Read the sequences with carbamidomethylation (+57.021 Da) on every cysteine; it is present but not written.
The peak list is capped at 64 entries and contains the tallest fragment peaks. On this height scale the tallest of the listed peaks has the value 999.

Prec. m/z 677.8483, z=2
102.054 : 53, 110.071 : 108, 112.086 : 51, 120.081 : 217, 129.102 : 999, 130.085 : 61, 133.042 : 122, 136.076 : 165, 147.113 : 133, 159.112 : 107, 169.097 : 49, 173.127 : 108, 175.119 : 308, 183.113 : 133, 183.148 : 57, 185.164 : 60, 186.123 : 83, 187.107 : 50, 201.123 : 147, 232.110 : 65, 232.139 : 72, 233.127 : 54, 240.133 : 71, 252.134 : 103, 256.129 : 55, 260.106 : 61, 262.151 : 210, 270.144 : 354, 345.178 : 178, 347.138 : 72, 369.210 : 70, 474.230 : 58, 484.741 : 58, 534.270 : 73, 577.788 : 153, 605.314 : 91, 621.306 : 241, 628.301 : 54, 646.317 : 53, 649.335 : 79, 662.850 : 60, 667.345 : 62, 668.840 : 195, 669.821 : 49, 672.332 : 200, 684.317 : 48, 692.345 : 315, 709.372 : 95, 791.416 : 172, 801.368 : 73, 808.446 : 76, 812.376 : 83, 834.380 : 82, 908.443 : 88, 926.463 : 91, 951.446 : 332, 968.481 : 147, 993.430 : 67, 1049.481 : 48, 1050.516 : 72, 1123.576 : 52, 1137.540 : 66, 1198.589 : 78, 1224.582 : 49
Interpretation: LSSVCVSSFRGR - 99%
Modifications: only the fixed ones | Precursor mass error: -0.2 ppm | Observed mass: 1353.682 Da
Identified fragments: immonium R-NH3 (112.086), immonium F (120.081), immonium C(cam) (133.042), int(SV-CO) (159.112), int(SV-H2O) (169.097), a2 (173.127), y1 (175.119), b2-H2O (183.113), int(SV) (187.107), b2 (201.123), int(VC-CO) (232.110), y2 (232.139), int(VC) (260.106), b3-H2O (270.144), int(SVC) (347.138), b4-H2O (369.210), y8++ (484.741), y9++ (534.270), y10++ (577.788), y5-NH3 (605.314), y11++ (621.306), b6-H2O (628.301), b6 (646.317), p-H2O++ (668.840), y6-NH3 (692.345), y6 (709.372), y7-NH3 (791.416), y7 (808.446), y8-NH3 (951.446), y8 (968.481), y9-NH3 (1050.516), b10 (1123.576), y10-NH3 (1137.540), y11-NH3 (1224.582)

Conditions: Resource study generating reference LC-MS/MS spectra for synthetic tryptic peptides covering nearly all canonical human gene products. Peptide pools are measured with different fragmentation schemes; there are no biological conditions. Sample details: run type: standard. Note that fragmentation was by HCD. The peptides are synthetic standards.